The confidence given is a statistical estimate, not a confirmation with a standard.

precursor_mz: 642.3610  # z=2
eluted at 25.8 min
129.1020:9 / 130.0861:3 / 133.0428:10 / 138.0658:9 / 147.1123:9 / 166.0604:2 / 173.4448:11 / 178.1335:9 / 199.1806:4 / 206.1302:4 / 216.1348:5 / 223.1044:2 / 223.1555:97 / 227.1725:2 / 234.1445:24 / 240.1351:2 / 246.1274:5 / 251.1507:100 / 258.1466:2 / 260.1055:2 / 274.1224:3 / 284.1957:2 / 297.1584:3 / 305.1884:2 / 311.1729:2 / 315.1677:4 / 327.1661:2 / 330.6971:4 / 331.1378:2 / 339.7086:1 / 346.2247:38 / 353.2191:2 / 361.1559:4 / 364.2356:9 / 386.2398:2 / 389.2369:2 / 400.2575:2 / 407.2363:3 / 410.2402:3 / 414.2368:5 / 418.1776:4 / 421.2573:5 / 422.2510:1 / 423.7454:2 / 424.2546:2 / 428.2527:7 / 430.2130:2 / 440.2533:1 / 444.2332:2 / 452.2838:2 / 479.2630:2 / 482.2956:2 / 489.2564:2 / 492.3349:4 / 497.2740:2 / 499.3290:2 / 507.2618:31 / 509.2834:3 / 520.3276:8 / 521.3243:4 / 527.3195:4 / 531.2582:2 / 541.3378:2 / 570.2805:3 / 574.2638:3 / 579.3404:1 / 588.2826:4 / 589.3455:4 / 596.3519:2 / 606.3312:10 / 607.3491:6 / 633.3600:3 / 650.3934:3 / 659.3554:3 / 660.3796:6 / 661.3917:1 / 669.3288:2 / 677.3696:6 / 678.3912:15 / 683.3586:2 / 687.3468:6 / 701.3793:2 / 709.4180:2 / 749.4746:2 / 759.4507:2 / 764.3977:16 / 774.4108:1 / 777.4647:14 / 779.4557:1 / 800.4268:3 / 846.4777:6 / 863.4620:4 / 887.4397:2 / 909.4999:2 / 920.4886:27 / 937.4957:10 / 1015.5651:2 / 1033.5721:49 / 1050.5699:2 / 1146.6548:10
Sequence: HLLGVSAVC[+57.0215]ISK
Certainty: high
Mods: carbamidomethylation on C9
Chemical formula: C56H98N16O16S
Theoretical neutral mass: 1282.7067 Da
Explained intensity: 78%
Bond coverage: 11 of 11
Source protein: Bacterial extracellular solute-binding protein, family 7 (HMPREF0397_0438, D5RB53)
Location: 244-255
Species: Fusobacterium nucleatum
Observed mass: 1282.707 Da
Order taken from the database: none
Peak assignments: 147.1123 y1, 234.1445 y2, 507.2618 y4, 606.3312 y5, 677.3696 y6, 764.3977 y7, 863.4620 y8, 920.4886 y9, 1033.5721 y10, 1146.6548 y11, 251.1507 b2, 364.2356 b3, 421.2573 b4, 520.3276 b5, 607.3491 b6, 678.3912 b7, 777.4647 b8, 389.2369 b8++, 937.4957 b9, 1050.5699 b10, 129.1020 y1-H2O, 130.0861 y1-NH3, 216.1348 y2-H2O, 489.2564 y4-H2O, 659.3554 y6-H2O, 1015.5651 y10-H2O, 346.2247 b3-H2O, 589.3455 b6-H2O, 660.3796 b7-H2O, 330.6971 b7-H2O++, 759.4507 b8-H2O, 223.1555 a2, 909.4999 a9, 633.3600 parent-H2O++, 240.1351 int VSA-H2O, 246.1274 int C[+57.0215]I-CO, 258.1466 int VSA, 260.1055 int VC[+57.0215], 274.1224 int C[+57.0215]I, 284.1957 int LLG, 315.1677 int GVSA, 361.1559 int C[+57.0215]IS, 418.1776 int SAVC[+57.0215], 133.0428 imm. C(cam)

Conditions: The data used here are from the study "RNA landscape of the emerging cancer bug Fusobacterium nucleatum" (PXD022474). Sample organism: Fusobacterium nucleatum subsp. nucleatum ATCC 23726. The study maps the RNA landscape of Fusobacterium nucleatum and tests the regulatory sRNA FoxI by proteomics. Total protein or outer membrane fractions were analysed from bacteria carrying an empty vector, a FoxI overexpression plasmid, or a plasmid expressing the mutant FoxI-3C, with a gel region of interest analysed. Recorded for this sample: strain: ATCC 23726. Peptides were produced with trypsin as the protease. The spectra come from Orbitrap Fusion, and fragmentation was by HCD.